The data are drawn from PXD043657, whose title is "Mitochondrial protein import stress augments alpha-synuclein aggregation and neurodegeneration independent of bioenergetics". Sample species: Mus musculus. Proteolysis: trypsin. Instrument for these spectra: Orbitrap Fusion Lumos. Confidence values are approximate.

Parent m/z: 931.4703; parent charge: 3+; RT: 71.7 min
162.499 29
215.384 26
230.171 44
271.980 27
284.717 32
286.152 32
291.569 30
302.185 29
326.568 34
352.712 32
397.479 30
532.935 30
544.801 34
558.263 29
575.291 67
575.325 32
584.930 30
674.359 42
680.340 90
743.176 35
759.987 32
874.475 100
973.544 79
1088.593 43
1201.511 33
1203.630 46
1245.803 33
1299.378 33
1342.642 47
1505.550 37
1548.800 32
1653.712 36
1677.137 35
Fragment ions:
y5: 575.29
y6: 674.36
y8: 874.48
y9: 973.54
y11: 1203.63
b10^2: 680.34
y2-NH3: 286.15
y5-NH3: 558.26
b10-NH3: 1342.64
intact tag: 230.17
Candidates:
#1 (tmt)-RQEVSGTEQDTETEVSLVSGQQR, probability 90%
Modified residues: a TMT 6/10/11-plex tag on the N-terminus | Molecular formula: C110[13C]4H191N34[15N]O46 | Monoisotopic mass: 2791.3787 Da | Precursor mass error: +3.7 ppm | Matched intensity: 44% | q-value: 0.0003 | Organism: Mus musculus | Observed mass: 2791.389 Da | Residues the ladder does not order: R1-D10, T11-E12, T13-E14, S16-L17, S19-R23